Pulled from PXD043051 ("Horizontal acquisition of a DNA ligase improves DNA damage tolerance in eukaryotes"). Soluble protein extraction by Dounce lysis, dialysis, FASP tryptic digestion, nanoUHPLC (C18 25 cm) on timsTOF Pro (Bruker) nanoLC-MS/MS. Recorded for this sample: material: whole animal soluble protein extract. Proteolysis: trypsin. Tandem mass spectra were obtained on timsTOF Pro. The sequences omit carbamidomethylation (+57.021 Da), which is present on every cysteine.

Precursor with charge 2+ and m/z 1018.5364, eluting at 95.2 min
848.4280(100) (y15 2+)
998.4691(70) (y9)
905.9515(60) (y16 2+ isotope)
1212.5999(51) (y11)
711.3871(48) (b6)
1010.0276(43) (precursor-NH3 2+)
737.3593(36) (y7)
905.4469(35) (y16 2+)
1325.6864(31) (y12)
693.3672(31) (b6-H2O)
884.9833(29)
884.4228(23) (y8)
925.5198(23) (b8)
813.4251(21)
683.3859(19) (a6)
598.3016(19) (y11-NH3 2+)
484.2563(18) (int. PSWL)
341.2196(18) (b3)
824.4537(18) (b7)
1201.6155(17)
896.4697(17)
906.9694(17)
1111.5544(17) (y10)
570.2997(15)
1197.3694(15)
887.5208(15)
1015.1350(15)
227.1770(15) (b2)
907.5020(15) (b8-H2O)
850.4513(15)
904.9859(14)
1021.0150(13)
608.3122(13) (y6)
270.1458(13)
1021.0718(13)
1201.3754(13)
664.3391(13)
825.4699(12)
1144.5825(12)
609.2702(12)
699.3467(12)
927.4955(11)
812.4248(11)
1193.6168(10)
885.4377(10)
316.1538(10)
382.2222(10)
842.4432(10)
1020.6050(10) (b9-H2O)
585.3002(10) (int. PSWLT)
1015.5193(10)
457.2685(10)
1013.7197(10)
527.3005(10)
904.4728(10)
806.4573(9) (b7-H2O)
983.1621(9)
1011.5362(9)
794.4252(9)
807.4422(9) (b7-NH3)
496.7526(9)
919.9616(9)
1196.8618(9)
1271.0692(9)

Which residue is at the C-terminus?
Arginine, i.e. R.

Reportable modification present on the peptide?
No reportable modification.

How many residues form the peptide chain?
The peptide has 18 residues.

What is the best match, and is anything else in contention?
1. IINPSWLTINFESAFGAR (prob. 0.99)

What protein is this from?
HECT-type E3 ubiquitin transferase (EDS130_LOCUS9267, A0A813YYV3, Adineta ricciae), residues 3663 to 3680; number of other genes with the same peptide: 1.

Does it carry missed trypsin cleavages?
It has none.

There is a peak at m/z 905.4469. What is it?
m/z 905.4469: y16 2+, the last 16 residues (NPSWLTINFESAFGAR), charge 2+.

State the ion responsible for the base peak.
The peak at m/z 848.4280 comes from y15 2+, that is, the last 15 residues (PSWLTINFESAFGAR), charge 2+.